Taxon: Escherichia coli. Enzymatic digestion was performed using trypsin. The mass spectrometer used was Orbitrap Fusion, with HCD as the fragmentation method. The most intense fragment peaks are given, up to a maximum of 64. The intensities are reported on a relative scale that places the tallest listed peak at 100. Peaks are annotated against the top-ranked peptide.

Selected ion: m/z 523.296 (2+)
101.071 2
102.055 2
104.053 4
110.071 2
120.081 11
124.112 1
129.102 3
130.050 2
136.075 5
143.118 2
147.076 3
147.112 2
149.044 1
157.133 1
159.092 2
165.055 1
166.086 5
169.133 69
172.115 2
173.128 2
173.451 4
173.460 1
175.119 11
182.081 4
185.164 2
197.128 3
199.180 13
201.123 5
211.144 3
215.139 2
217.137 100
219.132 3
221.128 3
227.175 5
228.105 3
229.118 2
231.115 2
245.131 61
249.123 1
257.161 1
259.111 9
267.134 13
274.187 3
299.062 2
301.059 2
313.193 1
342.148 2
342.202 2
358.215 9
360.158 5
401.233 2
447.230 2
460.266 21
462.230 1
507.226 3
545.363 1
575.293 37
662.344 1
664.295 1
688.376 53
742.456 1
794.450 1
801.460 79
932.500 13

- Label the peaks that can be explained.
  - 175.119: y1
- 274.187: y2
- 460.266: y3
- 575.293: y4
- 688.376: y5
- 801.460: y6
- 401.233: y6²⁺
- 932.500: y7
- 245.131: b2
- 358.215: b3
- 257.161: y2-NH3
- 217.137: a2
- 199.180: int. II-CO
- 201.123: int. ID-CO
- 227.175: int. II
- 229.118: int. ID
- 342.202: int. IID
- 104.053: Imm-M
- 159.092: Imm-W

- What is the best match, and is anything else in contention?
  LMIIDWVR
Match probability: 99%
Alternative assignments: none found